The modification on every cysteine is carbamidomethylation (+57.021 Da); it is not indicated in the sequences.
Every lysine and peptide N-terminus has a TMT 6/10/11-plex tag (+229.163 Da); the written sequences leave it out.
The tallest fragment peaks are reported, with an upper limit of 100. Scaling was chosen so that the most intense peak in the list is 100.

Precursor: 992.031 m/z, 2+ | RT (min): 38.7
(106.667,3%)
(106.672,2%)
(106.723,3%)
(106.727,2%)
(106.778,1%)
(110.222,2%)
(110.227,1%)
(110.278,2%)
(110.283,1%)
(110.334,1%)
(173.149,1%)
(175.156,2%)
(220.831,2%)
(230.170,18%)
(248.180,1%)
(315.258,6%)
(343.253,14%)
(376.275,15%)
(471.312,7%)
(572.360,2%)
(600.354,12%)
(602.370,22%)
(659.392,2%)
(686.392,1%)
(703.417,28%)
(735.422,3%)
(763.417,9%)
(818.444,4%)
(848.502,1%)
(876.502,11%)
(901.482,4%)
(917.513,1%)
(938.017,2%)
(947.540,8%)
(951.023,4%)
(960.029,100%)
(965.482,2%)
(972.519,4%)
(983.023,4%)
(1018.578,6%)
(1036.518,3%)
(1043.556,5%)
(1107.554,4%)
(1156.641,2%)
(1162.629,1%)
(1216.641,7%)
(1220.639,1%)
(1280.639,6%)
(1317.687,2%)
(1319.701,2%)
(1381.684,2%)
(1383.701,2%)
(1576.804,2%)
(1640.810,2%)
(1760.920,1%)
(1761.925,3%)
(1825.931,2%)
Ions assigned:
- whole tag, 230.17
- a1, 315.26
- b1, 343.25
- y1, 376.28
- b2, 471.31
- a3, 572.36
- b3, 600.35
- y3, 602.37
- y4-NH3, 686.39
- y4, 703.42
- a4, 735.42
- b4, 763.42
- y5, 818.44
- a5, 848.50
- b5, 876.50
- y6-CH4SO, 901.48
- b6, 947.54
- prec-CH4SO^2, 960.03
- y6, 965.48
- y7-CH4SO, 972.52
- prec-H2O^2, 983.02
- b7, 1018.58
- y7, 1036.52
- y8-CH4SO, 1043.56
- y8, 1107.55
- y9-CH4SO, 1156.64
- b9-CH4SO, 1216.64
- y9, 1220.64
- b9, 1280.64
- b10-CH4SO, 1317.69
- y10-CH4SO, 1319.70
- b10, 1381.68
- y10, 1383.70
- y12-CH4SO, 1576.80
- y12, 1640.81
Peptide matches:
- IQEYLAAM(+15.99)DTPEK	high
Modifications: oxidation on M8
Elemental formula: C82[13C]8H145N17[15N]2O28S
Calculated monoisotopic mass: 1982.0436 Da
Cleavages seen: 11 of 12
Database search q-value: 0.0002
Residues whose order the peaks leave open: P11-E12

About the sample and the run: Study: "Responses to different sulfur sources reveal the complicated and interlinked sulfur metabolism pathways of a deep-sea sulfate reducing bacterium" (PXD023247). Derived from Oceanidesulfovibrio marinus. Sample conditions: run type: fraction series; strain: CS1; material: cells. Protease for the digest: trypsin. Spectra were acquired by HCD fragmentation; the instrument was Q Exactive Plus.